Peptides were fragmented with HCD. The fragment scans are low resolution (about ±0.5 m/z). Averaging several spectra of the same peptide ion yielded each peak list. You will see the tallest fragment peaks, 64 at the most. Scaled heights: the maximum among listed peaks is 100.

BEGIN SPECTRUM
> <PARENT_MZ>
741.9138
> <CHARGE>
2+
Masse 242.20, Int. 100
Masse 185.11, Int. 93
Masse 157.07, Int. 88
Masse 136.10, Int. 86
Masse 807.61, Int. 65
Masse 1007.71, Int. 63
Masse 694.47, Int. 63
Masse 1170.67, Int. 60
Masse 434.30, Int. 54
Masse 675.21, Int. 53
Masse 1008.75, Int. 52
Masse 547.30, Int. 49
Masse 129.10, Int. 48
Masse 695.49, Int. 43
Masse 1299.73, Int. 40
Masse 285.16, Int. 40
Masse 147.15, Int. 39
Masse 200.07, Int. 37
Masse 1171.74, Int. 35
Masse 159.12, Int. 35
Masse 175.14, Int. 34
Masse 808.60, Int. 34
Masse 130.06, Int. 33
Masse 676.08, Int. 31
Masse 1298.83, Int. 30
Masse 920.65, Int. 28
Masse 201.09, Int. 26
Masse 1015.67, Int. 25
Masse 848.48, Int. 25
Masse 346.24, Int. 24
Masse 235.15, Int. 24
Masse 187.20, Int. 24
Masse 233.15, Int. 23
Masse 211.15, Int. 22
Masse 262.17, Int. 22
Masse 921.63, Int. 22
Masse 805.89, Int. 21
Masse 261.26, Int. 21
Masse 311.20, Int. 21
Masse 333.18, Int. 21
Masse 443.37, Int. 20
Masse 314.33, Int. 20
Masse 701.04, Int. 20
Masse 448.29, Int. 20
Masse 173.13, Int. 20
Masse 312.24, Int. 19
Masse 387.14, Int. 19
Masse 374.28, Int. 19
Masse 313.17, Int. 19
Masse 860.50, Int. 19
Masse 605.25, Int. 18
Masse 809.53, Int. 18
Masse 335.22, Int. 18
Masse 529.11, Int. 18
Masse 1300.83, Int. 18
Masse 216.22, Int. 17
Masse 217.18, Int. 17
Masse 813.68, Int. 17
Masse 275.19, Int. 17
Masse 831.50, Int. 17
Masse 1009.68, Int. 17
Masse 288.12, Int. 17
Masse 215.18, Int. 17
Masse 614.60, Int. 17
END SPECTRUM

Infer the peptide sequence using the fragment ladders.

The precursor ion (m/z 741.9138, charge 2+) has a neutral mass of 1481.813 Da.

Stepping through the y ions from the C-terminus, beginning from water plus a proton (19.018):
y1 147.15: +128.13 = K/Q
y2 262.17: +115.02 = D
y3 333.18: +71.01 = A
y4 434.30: +101.12 = T
y5 547.30: +113.00 = L/I
y6 694.47: +147.17 = F
y7 807.61: +113.14 = L/I
y8 920.65: +113.04 = L/I
y9 1007.71: +87.06 = S
y10 1170.67: +162.96 = Y
y 1298.83: +128.16 = tentatively K/Q, or A + G, order unknown
The gap from the last y ion to the whole peptide (MH+) is 183.99, which corresponds to tentatively A + L/I, or P + S, order unknown

The b-ion series, read from the N-terminus, with a start of 1.007 (one proton):
b2 185.11: +184.10 = tentatively A + L/I, or P + S, order unknown
b3 242.20: +57.09 = G

Joining the ladders at b 242.20 and y 1170.67: 70.96 = A

Putting the steps together: [184.10 Da]GAYSLLFLTAD(K/Q). This is not a full sequence. Read L as L or I.

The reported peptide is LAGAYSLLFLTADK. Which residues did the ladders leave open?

Gap 184.10 -> LA (184.121)
Peptide mass: 1481.813 Da (calculated).

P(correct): 0.99
Ions assigned:
m/z 242.20: b3
m/z 185.11: b2
m/z 157.07: a2
m/z 136.10: immonium Y
m/z 807.61: y7
m/z 1007.71: y9
m/z 694.47: y6
m/z 1170.67: y10
m/z 434.30: y4
m/z 1008.75: y9 iso1
m/z 547.30: y5
m/z 129.10: y1-H2O
m/z 147.15: y1
m/z 1171.74: y10 iso1
m/z 808.60: y7 iso1
m/z 1298.83: y12
m/z 920.65: y8
m/z 262.17: y2
m/z 333.18: y3
m/z 448.29: a5